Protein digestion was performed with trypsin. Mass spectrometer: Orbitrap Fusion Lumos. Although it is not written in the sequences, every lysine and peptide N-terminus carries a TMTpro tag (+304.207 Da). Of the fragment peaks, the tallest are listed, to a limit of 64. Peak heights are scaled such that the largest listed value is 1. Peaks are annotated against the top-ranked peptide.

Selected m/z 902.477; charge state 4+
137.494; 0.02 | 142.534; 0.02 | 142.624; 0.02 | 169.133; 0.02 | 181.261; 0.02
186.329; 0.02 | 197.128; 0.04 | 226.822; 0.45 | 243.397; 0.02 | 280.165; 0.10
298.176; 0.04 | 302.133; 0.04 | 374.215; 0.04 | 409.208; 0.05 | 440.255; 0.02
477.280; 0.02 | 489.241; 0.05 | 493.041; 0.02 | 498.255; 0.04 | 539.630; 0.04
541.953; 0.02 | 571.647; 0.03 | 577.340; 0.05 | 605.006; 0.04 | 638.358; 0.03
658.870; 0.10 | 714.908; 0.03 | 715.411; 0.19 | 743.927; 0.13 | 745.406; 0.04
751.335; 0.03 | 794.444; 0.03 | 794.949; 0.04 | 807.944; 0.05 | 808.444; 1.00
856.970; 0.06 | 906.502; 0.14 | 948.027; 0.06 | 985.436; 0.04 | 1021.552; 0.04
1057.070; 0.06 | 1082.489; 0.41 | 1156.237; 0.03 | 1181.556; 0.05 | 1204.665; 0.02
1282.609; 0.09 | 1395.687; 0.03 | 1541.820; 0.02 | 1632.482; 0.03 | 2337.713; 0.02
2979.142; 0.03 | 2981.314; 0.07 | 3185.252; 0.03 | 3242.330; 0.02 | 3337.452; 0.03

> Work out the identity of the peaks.
- b9++, 808.444
- y9+, 1082.489
- b7++, 715.411
- b11++, 906.502
- b8++, 743.927
- b6++, 658.870
- internal PVT-H2O, 280.165
- y11+, 1282.609
- b14++, 1057.070
- b10++, 856.970
- b12-H2O++, 948.027
- b5++, 577.340
- y4+, 489.241
- y10+, 1181.556
- y8+, 985.436
- b13++, 1021.552
- internal PVT, 298.176
- internal PVTEA, 498.255
- internal TAE, 302.133
- y3+, 374.215
- internal PV, 197.128
- y12+, 1395.687
- y6+, 751.335
- b17-H2O++, 1204.665
- internal PV-CO, 169.133

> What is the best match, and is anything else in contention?
* KTAEDYLGEPVTEAVITVPAYFN[Deamidated]DAQR | 0.98